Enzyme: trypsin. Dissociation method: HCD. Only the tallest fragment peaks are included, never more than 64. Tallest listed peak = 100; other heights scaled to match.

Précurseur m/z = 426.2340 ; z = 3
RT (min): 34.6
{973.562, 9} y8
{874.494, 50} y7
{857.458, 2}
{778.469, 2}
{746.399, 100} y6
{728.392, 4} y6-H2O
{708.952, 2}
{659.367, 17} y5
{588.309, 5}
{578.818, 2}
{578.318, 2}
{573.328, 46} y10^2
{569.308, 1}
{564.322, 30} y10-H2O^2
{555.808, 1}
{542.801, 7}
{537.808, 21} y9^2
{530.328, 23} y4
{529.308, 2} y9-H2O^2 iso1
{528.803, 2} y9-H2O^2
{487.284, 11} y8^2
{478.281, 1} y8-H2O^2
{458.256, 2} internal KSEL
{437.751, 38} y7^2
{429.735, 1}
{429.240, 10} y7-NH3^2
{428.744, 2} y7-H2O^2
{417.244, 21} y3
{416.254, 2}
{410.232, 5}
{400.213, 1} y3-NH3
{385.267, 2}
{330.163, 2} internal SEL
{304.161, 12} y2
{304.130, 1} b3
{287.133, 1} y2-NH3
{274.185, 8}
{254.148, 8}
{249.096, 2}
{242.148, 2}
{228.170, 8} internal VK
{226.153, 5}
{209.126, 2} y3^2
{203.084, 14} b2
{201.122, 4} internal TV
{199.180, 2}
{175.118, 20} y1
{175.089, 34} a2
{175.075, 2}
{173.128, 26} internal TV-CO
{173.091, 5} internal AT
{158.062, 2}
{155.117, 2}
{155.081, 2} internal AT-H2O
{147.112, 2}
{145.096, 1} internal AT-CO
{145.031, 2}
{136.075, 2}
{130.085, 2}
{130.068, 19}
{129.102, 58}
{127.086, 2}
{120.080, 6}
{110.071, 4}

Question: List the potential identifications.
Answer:
1) MATVKSELIER (prob. 99%)

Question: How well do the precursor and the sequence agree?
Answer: Since the calculated m/z is 426.2358, the error works out to -4.3 ppm.

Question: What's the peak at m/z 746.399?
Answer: That's y6 at m/z 746.399, in other words the last 6 residues (SELIER), charge 1+.